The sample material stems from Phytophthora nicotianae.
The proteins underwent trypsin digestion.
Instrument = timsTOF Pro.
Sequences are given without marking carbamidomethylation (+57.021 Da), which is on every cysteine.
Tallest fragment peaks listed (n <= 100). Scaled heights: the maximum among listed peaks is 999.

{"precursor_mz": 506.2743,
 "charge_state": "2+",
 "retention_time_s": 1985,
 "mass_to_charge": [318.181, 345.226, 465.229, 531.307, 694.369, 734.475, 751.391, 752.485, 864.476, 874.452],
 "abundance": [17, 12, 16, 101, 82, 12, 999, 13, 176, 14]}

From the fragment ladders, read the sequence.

The neutral mass calculated from the precursor m/z 506.2743 and charge 2+ is 1010.534 Da.

y series, read from the C-terminus, starting from water plus a proton (19.018):
y ion 345.226: +326.208 = a gap (residues unknown)
y ion 531.307: +186.081 = W
y ion 694.369: +163.062 = Y
y ion 751.391: +57.022 = G
y ion 864.476: +113.085 = L/I
Gap between the last y ion and the whole peptide (MH+): 147.07 = F

So far the sequence reads FLGYW<326.208>, with masses in place of the unread parts. Mass does not tell L from I, so L stands for either.

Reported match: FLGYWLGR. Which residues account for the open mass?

Gap 326.208 -> LGR (326.207)
Total: 1010.534 Da calculated, 1010.534 Da from the precursor.

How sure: 0.99
Fragment matches:
* 318.181 = b3
* 345.226 = y3
* 531.307 = y4
* 694.369 = y5
* 751.391 = y6
* 864.476 = y7